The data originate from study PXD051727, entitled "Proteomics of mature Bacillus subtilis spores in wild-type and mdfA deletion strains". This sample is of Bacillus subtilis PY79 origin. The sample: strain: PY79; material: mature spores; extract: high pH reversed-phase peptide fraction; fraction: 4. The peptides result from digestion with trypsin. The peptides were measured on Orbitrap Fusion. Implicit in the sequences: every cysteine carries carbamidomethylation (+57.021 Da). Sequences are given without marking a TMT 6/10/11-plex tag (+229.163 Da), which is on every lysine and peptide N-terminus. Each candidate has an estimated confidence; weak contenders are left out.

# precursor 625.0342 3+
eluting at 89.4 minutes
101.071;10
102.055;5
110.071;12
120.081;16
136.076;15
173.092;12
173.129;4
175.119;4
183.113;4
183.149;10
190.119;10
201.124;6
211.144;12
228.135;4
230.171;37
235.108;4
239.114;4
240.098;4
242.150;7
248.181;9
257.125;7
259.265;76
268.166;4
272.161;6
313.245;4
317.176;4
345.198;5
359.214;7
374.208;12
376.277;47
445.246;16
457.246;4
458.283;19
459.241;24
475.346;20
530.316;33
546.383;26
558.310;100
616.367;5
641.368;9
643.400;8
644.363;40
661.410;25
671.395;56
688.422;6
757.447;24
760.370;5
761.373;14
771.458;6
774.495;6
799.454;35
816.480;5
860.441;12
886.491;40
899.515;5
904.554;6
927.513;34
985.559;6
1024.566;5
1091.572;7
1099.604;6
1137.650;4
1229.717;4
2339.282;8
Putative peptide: EVWIEVNLDAVK
Reliability: firm, 99%
Other contenders: n/a
PTMs: only the fixed ones; Error: +2.4 ppm; Intensity explained: 33%; Measured neutral mass: 1872.081 Da
Fragment ions:
101.071;10 ?
102.055;5 immonium E
110.071;12 ?
120.081;16 ?
136.076;15 ?
173.092;12 ?
173.129;4 ?
175.119;4 ?
183.113;4 ?
183.149;10 ?
190.119;10 ?
201.124;6 ?
211.144;12 ?
228.135;4 ?
230.171;37 intact tag
235.108;4 ?
239.114;4 ?
240.098;4 ?
242.150;7 ?
248.181;9 ?
257.125;7 ?
259.265;76 ?
268.166;4 ?
272.161;6 ?
313.245;4 ?
317.176;4 ?
345.198;5 ?
359.214;7 b1
374.208;12 ?
376.277;47 y1
445.246;16 ?
457.246;4 ?
458.283;19 b2
459.241;24 ?
475.346;20 y2
530.316;33 ?
546.383;26 y3
558.310;100 ?
616.367;5 a3
641.368;9 ?
643.400;8 y4-H2O
644.363;40 b3
661.410;25 y4
671.395;56 ?
688.422;6 ?
757.447;24 b4
760.370;5 ?
761.373;14 ?
771.458;6 ?
774.495;6 y5
799.454;35 ?
816.480;5 ?
860.441;12 ?
886.491;40 b5
899.515;5 ?
904.554;6 ?
927.513;34 ?
985.559;6 b6
1024.566;5 ?
1091.572;7 ?
1099.604;6 b7
1137.650;4 ?
1229.717;4 ?
2339.282;8 ?